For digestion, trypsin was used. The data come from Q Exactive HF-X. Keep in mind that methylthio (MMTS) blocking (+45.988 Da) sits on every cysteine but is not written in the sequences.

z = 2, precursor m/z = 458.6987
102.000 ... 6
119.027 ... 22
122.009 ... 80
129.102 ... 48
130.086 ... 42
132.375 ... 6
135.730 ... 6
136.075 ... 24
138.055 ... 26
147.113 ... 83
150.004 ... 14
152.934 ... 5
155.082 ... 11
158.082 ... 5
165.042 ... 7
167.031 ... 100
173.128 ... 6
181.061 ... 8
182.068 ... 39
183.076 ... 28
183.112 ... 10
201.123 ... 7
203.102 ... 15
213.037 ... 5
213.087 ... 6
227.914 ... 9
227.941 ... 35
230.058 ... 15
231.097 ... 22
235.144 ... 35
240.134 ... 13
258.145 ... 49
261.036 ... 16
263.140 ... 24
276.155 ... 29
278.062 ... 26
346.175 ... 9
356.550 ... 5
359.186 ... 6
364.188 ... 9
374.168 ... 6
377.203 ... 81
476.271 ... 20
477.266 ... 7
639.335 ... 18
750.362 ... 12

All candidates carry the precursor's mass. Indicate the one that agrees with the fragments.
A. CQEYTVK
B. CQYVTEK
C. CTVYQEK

(B)
Compare the matched b and y ions: 3 for A, 6 for B and 2 for C.

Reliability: near certain, 99%
Identified fragments:
a1: 122.009
y1-18: 129.102
y1-17: 130.086
immonium Y: 136.075
y1: 147.113
VT-28 internal: 173.128
VT-18 internal: 183.112
VT internal: 201.123
TE-28 internal: 203.102
TE-18 internal: 213.087
TE internal: 231.097
YV-28 internal: 235.144
y2-18: 258.145
b2-17: 261.036
YV internal: 263.140
y2: 276.155
b2: 278.062
YVT-18 internal: 346.175
YVT internal: 364.188
y3: 377.203
y4: 476.271
y5: 639.335
y6-17: 750.362